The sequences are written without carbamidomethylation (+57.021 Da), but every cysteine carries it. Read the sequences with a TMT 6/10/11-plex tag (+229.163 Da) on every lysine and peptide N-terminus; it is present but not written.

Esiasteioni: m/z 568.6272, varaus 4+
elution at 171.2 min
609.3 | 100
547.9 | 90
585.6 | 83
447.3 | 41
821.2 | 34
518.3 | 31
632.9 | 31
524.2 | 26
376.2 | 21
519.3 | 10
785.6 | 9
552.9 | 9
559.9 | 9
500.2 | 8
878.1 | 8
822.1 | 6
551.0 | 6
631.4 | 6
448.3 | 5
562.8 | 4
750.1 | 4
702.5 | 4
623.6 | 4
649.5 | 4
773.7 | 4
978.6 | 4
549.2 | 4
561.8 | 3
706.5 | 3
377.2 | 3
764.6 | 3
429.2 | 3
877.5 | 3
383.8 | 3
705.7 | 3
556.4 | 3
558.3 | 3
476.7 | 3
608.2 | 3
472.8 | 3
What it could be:
1. VKKLEAAAAALAAK [very strong]
Modifications: only the fixed ones
Calculated monoisotopic mass: 2270.4861 Da
Explained intensity: 84%
Backbone bonds with an ion: 7 of 13
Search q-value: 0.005
Observed mass: 2270.480 Da
Assignments:
376.2 → y1
377.2 → y1 M+1
447.3 → y2
448.3 → y2 M+1
518.3 → y3
519.3 → y3 M+1
524.2 → b9+++
547.9 → b10+++
558.3 → y10++
585.6 → b11+++
609.3 → b12+++
631.4 → y4
632.9 → b13+++
702.5 → y5
750.1 → b8++
785.6 → b9++
821.2 → b10++
877.5 → b11++

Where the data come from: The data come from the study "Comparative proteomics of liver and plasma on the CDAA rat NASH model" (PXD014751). Sample from Rattus norvegicus. Sample conditions: strain: Han Wistar (RjHan:WI); time: 12 weeks on diet; diet: CDAA and CSAA animals mixed in one TMT plex. Digestion of the proteins employed trypsin. These are CID spectra acquired on Orbitrap Fusion Lumos. Low-resolution MS/MS; allow 0.5 m/z on fragment masses.